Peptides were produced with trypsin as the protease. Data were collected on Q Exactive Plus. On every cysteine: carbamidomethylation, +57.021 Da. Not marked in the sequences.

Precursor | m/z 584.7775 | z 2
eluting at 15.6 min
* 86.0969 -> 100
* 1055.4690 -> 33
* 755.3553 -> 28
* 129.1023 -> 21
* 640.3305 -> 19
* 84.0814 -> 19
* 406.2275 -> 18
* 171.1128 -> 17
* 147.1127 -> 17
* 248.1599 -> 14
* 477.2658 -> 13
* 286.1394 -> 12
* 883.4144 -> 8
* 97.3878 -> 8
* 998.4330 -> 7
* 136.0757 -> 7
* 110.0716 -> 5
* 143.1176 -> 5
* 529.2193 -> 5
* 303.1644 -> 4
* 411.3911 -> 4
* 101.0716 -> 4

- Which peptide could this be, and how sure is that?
  LGDQDYASATK
Chance of being right: 99%
Other contenders: none

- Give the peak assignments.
  147.1127 y1
248.1599 y2
406.2275 y4
477.2658 y5
640.3305 y6
755.3553 y7
883.4144 y8
998.4330 y9
1055.4690 y10
171.1128 b2
286.1394 b3
529.2193 b5
129.1023 y1-H2O
143.1176 a2
84.0814 imm. K-NH3
86.0969 imm. L/I
101.0716 imm. Q
136.0757 imm. Y

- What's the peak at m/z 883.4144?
  The ion y8 accounts for m/z 883.4144: the last 8 residues (QDYASATK), charge 1+.